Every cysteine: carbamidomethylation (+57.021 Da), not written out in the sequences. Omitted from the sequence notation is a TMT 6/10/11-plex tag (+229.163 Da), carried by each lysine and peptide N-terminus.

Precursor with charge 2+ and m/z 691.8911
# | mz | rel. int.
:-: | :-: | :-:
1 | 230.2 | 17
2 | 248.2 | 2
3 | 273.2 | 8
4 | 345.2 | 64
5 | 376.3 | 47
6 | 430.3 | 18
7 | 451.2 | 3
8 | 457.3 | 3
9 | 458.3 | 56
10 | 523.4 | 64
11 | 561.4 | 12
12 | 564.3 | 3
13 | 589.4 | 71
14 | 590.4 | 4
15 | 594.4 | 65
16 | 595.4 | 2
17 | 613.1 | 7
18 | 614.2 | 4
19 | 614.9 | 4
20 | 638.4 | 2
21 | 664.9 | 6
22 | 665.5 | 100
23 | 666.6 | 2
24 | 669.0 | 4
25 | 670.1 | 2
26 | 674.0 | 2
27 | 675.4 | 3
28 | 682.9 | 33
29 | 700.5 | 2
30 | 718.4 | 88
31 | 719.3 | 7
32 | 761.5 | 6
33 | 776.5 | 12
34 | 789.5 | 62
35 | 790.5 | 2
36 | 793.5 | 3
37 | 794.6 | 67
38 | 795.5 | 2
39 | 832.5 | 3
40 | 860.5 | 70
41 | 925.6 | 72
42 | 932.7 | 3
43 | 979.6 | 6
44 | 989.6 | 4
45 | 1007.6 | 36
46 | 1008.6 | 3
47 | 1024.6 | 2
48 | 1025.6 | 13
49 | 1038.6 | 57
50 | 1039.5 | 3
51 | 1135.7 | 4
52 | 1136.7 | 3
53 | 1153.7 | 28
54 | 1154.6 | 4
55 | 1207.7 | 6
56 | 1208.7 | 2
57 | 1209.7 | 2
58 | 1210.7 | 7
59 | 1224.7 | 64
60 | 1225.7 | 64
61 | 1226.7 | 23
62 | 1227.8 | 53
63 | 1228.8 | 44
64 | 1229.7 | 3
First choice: DLMEAAFK
Est. probability: 99%
Modified residues: only the fixed ones
Formula: C57[13C]8H105N11[15N]2O17S
Theoretical neutral mass: 1381.7681 Da
Precursor mass error: -0.3 ppm
Explained intensity: 72%
Bond coverage: 7 of 7
From protein: Midasin (MDN1, Q9NU22)
Location: 147-154
Marked peaks: 345.2 = b1, 376.3 = y1, 430.3 = a2, 458.3 = b2, 523.4 = y2, 561.4 = a3, 589.4 = b3, 590.4 = b3 13C, 594.4 = y3, 595.4 = y3 13C, 665.5 = y4, 666.6 = y4 13C, 682.9 = precursor-H2O(2+), 700.5 = b4-H2O, 718.4 = b4, 719.3 = b4 13C, 761.5 = a5, 776.5 = y5-H2O, 789.5 = b5, 790.5 = b5 13C, 794.6 = y5, 795.5 = y5 13C, 832.5 = a6, 860.5 = b6, 925.6 = y6, 979.6 = a7, 989.6 = b7-H2O, 1007.6 = b7, 1008.6 = b7 13C, 1038.6 = y7, 1039.5 = y7 13C

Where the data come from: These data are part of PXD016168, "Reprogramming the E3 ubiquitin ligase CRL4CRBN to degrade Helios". The biological material was derived from Homo sapiens. Recorded for this sample: run type: fraction series; strain: Jurkat; material: cells; health: T-cell acute lymphoblastic leukemia cell line; time: 4 hours; tmt channels: vehicle (DMSO) x3, ALV1 1 µM, ALV2 1 µM; fraction: 24. Enzymatic digestion was performed using trypsin. Acquired on Orbitrap Fusion Lumos with CID. Low-resolution MS/MS; allow 0.5 m/z on fragment masses.